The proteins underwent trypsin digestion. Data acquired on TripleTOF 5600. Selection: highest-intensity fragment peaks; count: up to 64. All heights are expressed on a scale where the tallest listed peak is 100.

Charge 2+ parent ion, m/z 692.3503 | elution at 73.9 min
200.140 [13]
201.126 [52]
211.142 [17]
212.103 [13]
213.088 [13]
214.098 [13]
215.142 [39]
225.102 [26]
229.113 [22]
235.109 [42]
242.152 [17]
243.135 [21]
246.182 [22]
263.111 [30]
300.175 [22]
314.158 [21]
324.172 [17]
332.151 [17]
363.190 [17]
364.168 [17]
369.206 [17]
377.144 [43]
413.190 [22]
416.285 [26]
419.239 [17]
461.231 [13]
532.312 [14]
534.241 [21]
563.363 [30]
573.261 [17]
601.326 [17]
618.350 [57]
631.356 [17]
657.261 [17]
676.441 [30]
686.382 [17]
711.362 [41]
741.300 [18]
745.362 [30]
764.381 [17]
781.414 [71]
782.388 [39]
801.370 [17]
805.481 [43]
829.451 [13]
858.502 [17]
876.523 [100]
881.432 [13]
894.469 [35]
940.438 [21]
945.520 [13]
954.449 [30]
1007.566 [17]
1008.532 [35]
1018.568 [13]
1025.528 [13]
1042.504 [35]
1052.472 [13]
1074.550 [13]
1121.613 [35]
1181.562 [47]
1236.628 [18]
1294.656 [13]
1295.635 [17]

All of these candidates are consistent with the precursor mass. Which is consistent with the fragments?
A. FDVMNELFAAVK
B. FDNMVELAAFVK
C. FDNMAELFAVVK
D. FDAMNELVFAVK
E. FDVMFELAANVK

Answer: C
Matched b and y ions: 3 for A, 6 for B, 10 for C, 6 for D and 3 for E.

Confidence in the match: 0.99
Explained peaks:
ion	m/z
a2	235.109
y2	246.182
b3	377.144
y4	416.285
y5	563.363
y6	676.441
y7	805.481
y8-H2O	858.502
y8	876.523
y9	1007.566
y10	1121.613
y11	1236.628